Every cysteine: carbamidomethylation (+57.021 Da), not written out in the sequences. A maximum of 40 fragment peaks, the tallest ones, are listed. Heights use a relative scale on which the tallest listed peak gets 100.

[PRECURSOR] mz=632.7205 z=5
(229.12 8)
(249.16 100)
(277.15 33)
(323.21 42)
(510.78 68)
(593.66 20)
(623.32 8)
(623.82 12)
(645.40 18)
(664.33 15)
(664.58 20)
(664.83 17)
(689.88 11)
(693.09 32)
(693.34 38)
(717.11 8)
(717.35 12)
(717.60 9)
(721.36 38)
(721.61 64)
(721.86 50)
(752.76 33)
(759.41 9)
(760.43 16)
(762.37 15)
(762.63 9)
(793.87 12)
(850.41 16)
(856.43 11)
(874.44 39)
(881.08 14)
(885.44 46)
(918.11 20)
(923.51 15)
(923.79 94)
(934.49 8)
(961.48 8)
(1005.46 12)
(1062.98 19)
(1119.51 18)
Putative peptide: IYIDSNNNPERFLRENPYYDSRVVGK as its M+1 isotope
Probability: 85%
Modifications: none | Elemental formula: C140H212N40O44 | Theoretical neutral mass: 3157.5581 Da | Matched intensity: 36% | Bond coverage: 6 of 25 | Taxon: Homo sapiens | Neutral mass: 3158.566 Da (M+1 peak) | Residues the ladder does not order: I1-Y2, N6-Y19, S21-K26
Peak labels:
(229.12 8) [none]
(249.16 100) [a2+]
(277.15 33) [b2+]
(323.21 42) [y6++]
(510.78 68) [none]
(593.66 20) [none]
(623.32 8) [none]
(623.82 12) [none]
(645.40 18) [y6+]
(664.33 15) [none]
(664.58 20) [none]
(664.83 17) [none]
(689.88 11) [none]
(693.09 32) [none]
(693.34 38) [none]
(717.11 8) [none]
(717.35 12) [none]
(717.60 9) [none]
(721.36 38) [none]
(721.61 64) [none]
(721.86 50) [none]
(752.76 33) [none]
(759.41 9) [none]
(760.43 16) [y7+]
(762.37 15) [none]
(762.63 9) [none]
(793.87 12) [none]
(850.41 16) [none]
(856.43 11) [y21+++]
(874.44 39) [none]
(881.08 14) [none]
(885.44 46) [y22+++]
(918.11 20) [none]
(923.51 15) [none]
(923.79 94) [y23+++]
(934.49 8) [none]
(961.48 8) [y24+++]
(1005.46 12) [none]
(1062.98 19) [none]
(1119.51 18) [none]

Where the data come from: Species sampled: Homo sapiens. Sample conditions: strain: U2OS; treatment: untreated; time: 0 h; extract: His10-SUMO-2 conjugate purification (denaturing). The proteins were cleaved with trypsin. The fragmentation method was HCD.